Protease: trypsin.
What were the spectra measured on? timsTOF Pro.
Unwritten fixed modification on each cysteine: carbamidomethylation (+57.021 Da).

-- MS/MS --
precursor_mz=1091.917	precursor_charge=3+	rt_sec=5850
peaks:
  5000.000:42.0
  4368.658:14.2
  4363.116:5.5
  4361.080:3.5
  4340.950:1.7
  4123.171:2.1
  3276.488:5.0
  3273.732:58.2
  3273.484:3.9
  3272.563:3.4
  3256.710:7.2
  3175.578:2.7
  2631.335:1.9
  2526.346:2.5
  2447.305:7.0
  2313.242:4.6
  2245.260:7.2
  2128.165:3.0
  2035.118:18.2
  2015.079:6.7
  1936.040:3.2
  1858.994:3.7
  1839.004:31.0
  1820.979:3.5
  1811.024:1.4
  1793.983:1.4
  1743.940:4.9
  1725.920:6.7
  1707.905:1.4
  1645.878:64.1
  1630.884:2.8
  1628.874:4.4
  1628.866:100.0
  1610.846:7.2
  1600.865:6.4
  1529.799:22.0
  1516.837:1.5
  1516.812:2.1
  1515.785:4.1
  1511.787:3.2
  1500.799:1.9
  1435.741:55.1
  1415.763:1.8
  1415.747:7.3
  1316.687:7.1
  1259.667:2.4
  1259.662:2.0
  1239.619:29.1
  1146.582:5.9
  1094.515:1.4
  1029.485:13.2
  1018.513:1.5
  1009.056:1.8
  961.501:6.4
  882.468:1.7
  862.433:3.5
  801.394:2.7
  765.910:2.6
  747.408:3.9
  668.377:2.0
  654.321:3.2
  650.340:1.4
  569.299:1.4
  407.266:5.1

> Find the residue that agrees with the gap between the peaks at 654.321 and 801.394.
Delta = 147.073; match: phenylalanine (F) (residue mass 147.068).

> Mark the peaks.
407.266 [int. VPIP], 650.340 [b12-NH3(2+)], 654.321 [y6], 747.408 [b6], 765.910 [y14-H2O(2+)], 801.394 [y7], 862.433 [b7], 961.501 [b8], 1009.056 [b19-H2O(2+)], 1018.513 [b9], 1029.485 [y9], 1146.582 [b10], 1239.619 [y11], 1259.662 [b11], 1316.687 [b12], 1415.747 [b13], 1435.741 [y13], 1511.787 [b14-H2O], 1529.799 [b14], 1600.865 [a15], 1610.846 [b15-H2O], 1628.866 [b15], 1645.878 [y15], 1707.905 [b16-H2O], 1725.920 [b16], 1820.979 [b17-H2O], 1839.004 [b17], 1858.994 [y17], 1936.040 [b18], 2015.079 [y19], 2035.118 [b19], 2128.165 [y20], 2245.260 [b21], 2313.242 [y22], 3273.732 [precursor]

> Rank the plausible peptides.
KFTQEIDVGQIGVNVPIPVPLPMFSFTGSR - 0.99

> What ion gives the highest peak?
The signal at m/z 1628.866 corresponds to b15, namely the first 15 residues (KFTQEIDVGQIGVNV), charge 1+.

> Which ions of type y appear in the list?
y6, y7, y9, y11, y13, y15, y17, y19, y20 and y22.

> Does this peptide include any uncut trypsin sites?
Yes, 1; the enzyme did not cut after K1.